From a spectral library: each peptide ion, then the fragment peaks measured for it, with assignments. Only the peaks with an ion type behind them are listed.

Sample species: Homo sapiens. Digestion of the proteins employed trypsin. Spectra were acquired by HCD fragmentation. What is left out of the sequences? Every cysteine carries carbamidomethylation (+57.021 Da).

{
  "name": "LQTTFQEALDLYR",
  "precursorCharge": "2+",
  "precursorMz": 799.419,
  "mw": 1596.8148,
  "mz_values": [120.081,175.120,242.151,136.076,451.269,750.422,879.468,1007.510,338.183,1154.581,862.419,157.135,225.124,1356.680,566.295,679.381,185.129],
  "intensity_values": [1000,973,871,688,679,342,311,308,302,297,292,268,264,262,238,208,157],
  "label": ["imm F","y(1)","b(2)","imm Y","y(3)","y(6)","y(7)","y(8)","y(2)","y(9)","y(7)-NH3","internal AL-CO","b(2)-NH3","y(11)","y(4)","y(5)","internal AL"]
}
Est. probability: 0.99

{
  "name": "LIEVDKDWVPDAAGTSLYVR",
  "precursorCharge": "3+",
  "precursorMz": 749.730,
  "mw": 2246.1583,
  "mz_values": [1149.591,795.436,199.181,213.087,1098.587,284.124,866.475,937.511,575.300,1052.542,227.175,999.515,637.365,356.219,355.161,813.435,738.417,185.092,159.092,175.119,136.076,201.124,437.252,566.293,550.332,173.128,302.115,1131.567,777.427,971.523,401.184,1011.010,244.129,570.308,159.078,455.287,529.280,848.459,102.055,359.155,243.133,1002.007,698.404,215.139,274.190],
  "intensity_values": [1000,945,742,516,444,420,413,400,391,347,346,319,200,186,175,165,155,152,144,132,113,111,108,96,74,74,72,70,65,64,58,52,33,31,31,30,29,29,24,24,22,20,20,20,20],
  "label": ["y(11)","y(7)","a(2)","internal PD","b(9)","internal PDA","y(8)","y(9)","y(11)^2+","y(10)","b(2)","b(8)","y(5)","b(3)","internal PDAA","b(7)","y(6)","internal PD-CO","imm W","y(1)","imm Y","internal SL","y(3)","y(11)-H2O^2+","y(4)","internal SL-CO","internal DW","y(11)-H2O","y(7)-H2O","a(8)","internal DWV","y(18)^2+","internal DK","b(5)","internal GT","b(4)","internal KDWV","y(8)-H2O","imm E","internal DKD","internal IE","y(18)-H2O^2+","b(6)","internal IE-CO","y(2)"]
}
Est. probability: 0.99

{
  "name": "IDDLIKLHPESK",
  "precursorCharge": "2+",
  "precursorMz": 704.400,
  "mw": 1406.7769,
  "mz_values": [344.145,460.237,129.102,838.477,234.145,147.113,457.228,429.234,710.383,948.553,130.086,597.298,229.118,647.852,379.244,590.340,201.123,442.229,216.134,579.290,811.493,314.133,492.331,345.177,316.151,532.830,363.187],
  "intensity_values": [1000,704,646,445,416,387,311,290,279,193,193,185,182,179,154,135,135,123,116,113,112,102,80,77,76,55,51],
  "label": ["b(3)","y(4)","y(1)-H2O","y(7)","y(2)","y(1)","b(4)","a(4)","y(6)","b(8)","y(1)-NH3","y(5)","b(2)","y(11)^2+","internal KLH","y(10)^2+","a(2)","y(4)-H2O","y(2)-H2O","y(5)-H2O","b(7)","internal PES","internal IKLH","y(3)-H2O","a(3)","y(9)^2+","y(3)"]
}
Est. probability: 0.99

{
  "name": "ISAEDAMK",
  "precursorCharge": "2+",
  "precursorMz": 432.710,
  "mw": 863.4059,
  "mz_values": [751.329,664.297,173.129,201.123,349.190,464.217,278.153,593.258,147.113,387.151,316.114,129.102,733.317,130.086,183.113,403.146,159.076,201.087,131.082,260.143,298.103,245.077,254.150],
  "intensity_values": [1000,432,183,113,110,105,102,80,78,67,67,62,51,35,34,30,25,19,17,15,13,12,10],
  "label": ["y(7)","y(6)","a(2)","b(2)","y(3)","y(4)","y(2)","y(5)","y(1)","internal AEDA","internal AED","y(1)-H2O","y(7)-H2O","y(1)-NH3","b(2)-H2O","internal SAED","internal SA","internal AE","internal SA-CO","y(2)-H2O","internal AED-H2O","internal ED","b(3)-H2O"]
}
Est. probability: 0.99